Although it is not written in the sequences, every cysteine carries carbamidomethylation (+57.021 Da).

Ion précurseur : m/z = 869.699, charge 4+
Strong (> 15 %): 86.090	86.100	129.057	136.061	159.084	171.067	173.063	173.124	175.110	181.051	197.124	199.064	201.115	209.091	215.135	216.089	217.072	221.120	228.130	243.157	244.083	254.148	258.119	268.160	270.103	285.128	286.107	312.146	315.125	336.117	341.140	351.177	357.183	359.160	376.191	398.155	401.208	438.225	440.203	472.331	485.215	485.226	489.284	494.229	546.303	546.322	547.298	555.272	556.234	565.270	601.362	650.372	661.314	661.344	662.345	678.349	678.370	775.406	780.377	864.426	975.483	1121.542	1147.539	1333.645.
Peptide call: HAGDIALWAGLAGGAESILIPEADYDMHEIIAR [probable]
PTMs: none
Formula: C155H239N41O48S
Calculated monoisotopic mass: 3474.7242 Da
Explained intensity: 12%
Organism: Bacillus subtilis
Neutral mass: 3474.767 Da
Residues whose order the peaks leave open: H1-I5, A9-D24, Y25-H28, I30-R33
Annotation: y4 (472.331), b5 (494.229), b6 (565.270), y5 (601.362), b7 (678.349), b17-H2O²⁺ (780.377), b8 (864.426), y9 (1147.539)

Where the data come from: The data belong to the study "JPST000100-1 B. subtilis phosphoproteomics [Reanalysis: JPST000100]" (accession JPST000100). The sample comes from Bacillus subtilis. Experimental condition: extract: phosphopeptide enrichment. Enzymatic digestion was performed using trypsin. Mass spectrometer: TripleTOF 5600.